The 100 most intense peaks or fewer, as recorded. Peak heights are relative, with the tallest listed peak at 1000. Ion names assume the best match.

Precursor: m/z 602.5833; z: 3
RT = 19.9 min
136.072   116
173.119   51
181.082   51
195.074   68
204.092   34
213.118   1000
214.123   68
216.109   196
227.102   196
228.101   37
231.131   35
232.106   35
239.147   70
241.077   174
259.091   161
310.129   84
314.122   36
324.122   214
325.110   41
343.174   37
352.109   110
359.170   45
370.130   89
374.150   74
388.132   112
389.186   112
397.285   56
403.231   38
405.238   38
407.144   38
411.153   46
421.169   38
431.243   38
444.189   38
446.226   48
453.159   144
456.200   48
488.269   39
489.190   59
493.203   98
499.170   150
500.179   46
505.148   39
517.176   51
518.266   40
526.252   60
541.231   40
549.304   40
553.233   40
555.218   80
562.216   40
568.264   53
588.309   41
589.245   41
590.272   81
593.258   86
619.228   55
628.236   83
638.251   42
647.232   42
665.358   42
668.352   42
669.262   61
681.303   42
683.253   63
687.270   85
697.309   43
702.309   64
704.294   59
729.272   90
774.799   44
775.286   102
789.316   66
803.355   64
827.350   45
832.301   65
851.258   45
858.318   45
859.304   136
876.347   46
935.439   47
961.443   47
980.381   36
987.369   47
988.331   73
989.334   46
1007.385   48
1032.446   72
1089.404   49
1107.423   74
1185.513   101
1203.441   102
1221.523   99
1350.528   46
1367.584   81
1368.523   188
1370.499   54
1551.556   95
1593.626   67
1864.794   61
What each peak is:
- y2, 213.118
- b2, 259.091
- b3, 388.132
- b4, 517.176
- b6, 775.286
- b13, 1593.626
- y5-H2O, 568.264
- b2-H2O, 241.077
- b3-H2O, 370.130
- b4-H2O, 499.170
- b7-H2O, 858.318
- b8-H2O, 987.369
- b10-NH3, 1203.441
- b11-NH3, 1350.528
- internal NFP, 359.170
- y2 13C, 214.123
- b4-H2O 13C, 500.179
Best candidate: EEEEEETETNFPEPP
Confidence: 90%
Modified residues: none; Formula: C76H108N16O35; Precursor error: +6.5 ppm; Bonds covered: 5 of 14; Source protein: B-lymphocyte antigen CD20 (MS4A1, P11836); Protein positions: 269-283; Protein's organism: Homo sapiens; Residues whose order the peaks leave open: T7-E13

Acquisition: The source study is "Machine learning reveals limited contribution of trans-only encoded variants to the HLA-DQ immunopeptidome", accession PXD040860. The sample was sourced from Homo sapiens. Recorded for this sample: run type: fraction series; strain: IHW09093; material: HLA-homozygous B lymphoblastoid cells; medium: RPMI with 15% fetal bovine serum and sodium pyruvate; extract: HLA-DQ-bound peptides (SPVL3 antibody affinity eluate); fraction: RP-HPLC fraction 20. Keep in mind that nobody digested this sample with a protease before measuring it. MS/MS acquired on TripleTOF 5600.